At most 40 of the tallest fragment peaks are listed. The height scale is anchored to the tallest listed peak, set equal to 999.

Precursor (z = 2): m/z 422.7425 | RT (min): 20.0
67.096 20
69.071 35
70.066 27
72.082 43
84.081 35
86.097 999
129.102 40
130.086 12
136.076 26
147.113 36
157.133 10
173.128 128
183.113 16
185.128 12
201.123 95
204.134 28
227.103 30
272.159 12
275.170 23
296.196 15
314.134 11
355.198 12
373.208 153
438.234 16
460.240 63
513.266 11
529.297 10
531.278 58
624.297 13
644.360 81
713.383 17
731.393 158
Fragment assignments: 147.113 y1 +K, 373.208 y3 +PE, 460.240 y4 +S, 531.278 y5 +A, 644.360 y6 +L, 731.393 y7 +S, 201.123 b2 +IS, 129.102 y1-H2O, 130.086 y1-NH3, 355.198 y3-H2O, 513.266 y5-H2O, 713.383 y7-H2O, 183.113 b2-H2O, 296.196 b3-H2O, 173.128 a2, 157.133 internal LA-CO, 185.128 internal LA, 227.103 internal PE, 272.159 internal SLA, 314.134 internal SPE, 70.066 imm P, 84.081 imm K-NH3, 86.097 imm L/I
Assignment: ISLASPEK
ID confidence: very strong
Modifications: none; Formula: C37H65N9O13; Explained intensity: 91%; Bonds covered: 6 of 7; Organism: Caulobacter vibrioides; Precursor neutral mass: 843.470 Da

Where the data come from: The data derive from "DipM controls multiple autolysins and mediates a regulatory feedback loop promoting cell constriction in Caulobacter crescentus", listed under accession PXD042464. Sample organism: Caulobacter vibrioides. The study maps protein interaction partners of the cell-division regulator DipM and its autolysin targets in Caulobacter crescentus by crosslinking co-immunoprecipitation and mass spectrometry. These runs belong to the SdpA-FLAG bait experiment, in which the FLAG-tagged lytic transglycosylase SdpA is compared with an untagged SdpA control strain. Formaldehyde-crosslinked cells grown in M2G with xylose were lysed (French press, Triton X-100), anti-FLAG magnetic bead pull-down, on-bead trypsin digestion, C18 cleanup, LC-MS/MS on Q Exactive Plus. Digest: trypsin. MS2 spectra: HCD, acquired on Q Exactive Plus.